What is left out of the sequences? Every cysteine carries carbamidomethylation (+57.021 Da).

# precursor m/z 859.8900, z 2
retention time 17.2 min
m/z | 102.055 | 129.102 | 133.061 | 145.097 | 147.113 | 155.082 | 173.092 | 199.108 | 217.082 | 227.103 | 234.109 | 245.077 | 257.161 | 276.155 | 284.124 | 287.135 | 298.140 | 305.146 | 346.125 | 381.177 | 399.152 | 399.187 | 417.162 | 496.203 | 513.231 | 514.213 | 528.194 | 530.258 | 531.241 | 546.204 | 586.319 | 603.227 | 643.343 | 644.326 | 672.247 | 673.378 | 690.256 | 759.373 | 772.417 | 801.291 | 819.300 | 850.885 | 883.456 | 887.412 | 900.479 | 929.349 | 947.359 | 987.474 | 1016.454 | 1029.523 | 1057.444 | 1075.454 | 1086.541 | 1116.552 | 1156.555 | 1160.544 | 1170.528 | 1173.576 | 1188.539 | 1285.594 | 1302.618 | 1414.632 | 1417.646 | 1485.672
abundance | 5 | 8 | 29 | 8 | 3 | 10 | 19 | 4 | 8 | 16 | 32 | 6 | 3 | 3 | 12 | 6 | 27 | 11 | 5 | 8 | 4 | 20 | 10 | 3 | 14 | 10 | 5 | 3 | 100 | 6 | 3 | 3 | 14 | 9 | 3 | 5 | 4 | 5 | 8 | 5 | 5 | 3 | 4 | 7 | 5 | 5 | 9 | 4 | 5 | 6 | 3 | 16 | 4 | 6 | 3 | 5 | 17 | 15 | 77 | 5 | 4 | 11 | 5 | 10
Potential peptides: {"ATEDEGSEQKIPEATN": "99%"}
Modified residues: none
Calculated monoisotopic mass: 1717.7643 Da
Precursor mass error: +0.7 ppm
Bond coverage: 14 of 15
Species: Homo sapiens
Identified fragments: 102.055 -> Imm-E, 133.061 -> y1, 145.097 -> a2, 155.082 -> b2-H2O, 173.092 -> b2, 199.108 -> PE-CO internal, 217.082 -> y2-NH3, 227.103 -> PE internal, 234.109 -> y2, 245.077 -> ED internal, 257.161 -> QK internal, 284.124 -> b3-H2O, 287.135 -> y3-H2O, 298.140 -> PEA internal, 305.146 -> y3, 346.125 -> TED internal, 399.152 -> b4-H2O, 399.187 -> PEAT internal, 417.162 -> b4, 513.231 -> y5-H2O, 514.213 -> y5-NH3, 528.194 -> b5-H2O, 531.241 -> y5, 546.204 -> b5, 603.227 -> b6, 644.326 -> y6, 672.247 -> b7-H2O, 690.256 -> b7, 772.417 -> y7, 801.291 -> b8-H2O, 819.300 -> b8, 850.885 -> p-H2O++, 883.456 -> y8-NH3, 900.479 -> y8, 929.349 -> b9-H2O, 947.359 -> b9, 1029.523 -> y9, 1057.444 -> b10-H2O, 1075.454 -> b10, 1116.552 -> y10, 1156.555 -> y11-NH3, 1160.544 -> a11, 1170.528 -> b11-H2O, 1173.576 -> y11, 1188.539 -> b11, 1285.594 -> b12, 1302.618 -> y12, 1414.632 -> b13, 1417.646 -> y13, 1485.672 -> b14

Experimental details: Species: Homo sapiens. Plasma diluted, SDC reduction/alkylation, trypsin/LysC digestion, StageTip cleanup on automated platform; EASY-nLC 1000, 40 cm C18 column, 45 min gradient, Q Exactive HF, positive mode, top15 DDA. The sample: material: blood plasma; clinical group: obesity; extract: undepleted plasma digest. Note that fragmentation was by HCD.